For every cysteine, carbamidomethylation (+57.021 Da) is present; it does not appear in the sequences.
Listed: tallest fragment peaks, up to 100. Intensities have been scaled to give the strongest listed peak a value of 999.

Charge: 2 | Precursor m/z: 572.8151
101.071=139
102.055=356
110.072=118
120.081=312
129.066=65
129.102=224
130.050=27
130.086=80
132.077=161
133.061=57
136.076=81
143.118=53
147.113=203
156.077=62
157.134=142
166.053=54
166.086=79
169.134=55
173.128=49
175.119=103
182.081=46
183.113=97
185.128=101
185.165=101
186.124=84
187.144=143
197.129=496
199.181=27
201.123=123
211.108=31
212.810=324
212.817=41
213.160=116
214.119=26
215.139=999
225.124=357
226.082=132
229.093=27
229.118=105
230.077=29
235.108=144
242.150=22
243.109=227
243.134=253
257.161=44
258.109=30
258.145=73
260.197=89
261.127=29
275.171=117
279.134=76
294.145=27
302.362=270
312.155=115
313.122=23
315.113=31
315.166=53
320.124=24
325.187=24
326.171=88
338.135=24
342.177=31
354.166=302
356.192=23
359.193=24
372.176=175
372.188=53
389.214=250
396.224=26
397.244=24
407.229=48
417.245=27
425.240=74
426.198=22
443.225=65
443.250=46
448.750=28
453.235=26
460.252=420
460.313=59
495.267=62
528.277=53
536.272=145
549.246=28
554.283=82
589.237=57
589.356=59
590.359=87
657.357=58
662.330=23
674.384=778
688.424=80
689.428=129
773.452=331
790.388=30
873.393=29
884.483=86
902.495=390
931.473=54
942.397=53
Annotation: y1 (147.113) | y2 (275.171) | y3 (389.214) | y4 (460.252) | y6 (674.384) | y7 (773.452) | y8 (902.495) | b2 (243.134) | b3 (372.176) | y1-H2O (129.102) | y1-NH3 (130.086) | y2-H2O (257.161) | y2-NH3 (258.145) | y3-NH3 (372.188) | y4-NH3 (443.225) | y6-NH3 (657.357) | y8-H2O (884.483) | b2-H2O (225.124) | b3-H2O (354.166) | b4-H2O (453.235) | b5-H2O (554.283) | a1 (102.055) | a2 (215.139) | LA-CO internal (157.134) | VT-CO internal (173.128) | VT-H2O internal (183.113) | LA internal (185.128) | VT internal (201.123) | EV-H2O internal (211.108) | EV internal (229.118) | NQ internal (243.109) | IEVT internal (443.250) | Imm-Q (101.071)
Leading candidate: EIEVTLANQK
Confidence: secure
Chemical formula: C49H85N13O18
Calculated mass: 1143.6136 Da
Precursor mass error: +1.8 ppm
Share of listed intensity explained: 57%
Observed mass: 1143.616 Da
Order not shown by the fragments: E1-I2, T5-L6

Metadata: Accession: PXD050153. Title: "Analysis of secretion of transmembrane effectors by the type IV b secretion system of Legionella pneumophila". Material from Legionella pneumophila was analysed. Sucrose gradient membrane fractionation into 12 fractions, optional 8 M urea extraction, SDS-PAGE, in-gel trypsin/chymotrypsin digestion; Easy-nLC 1200 reversed phase 57 or 87 min gradient, Q Exactive HF data-dependent HCD. Digestion enzyme: trypsin. The fragmentation method was HCD.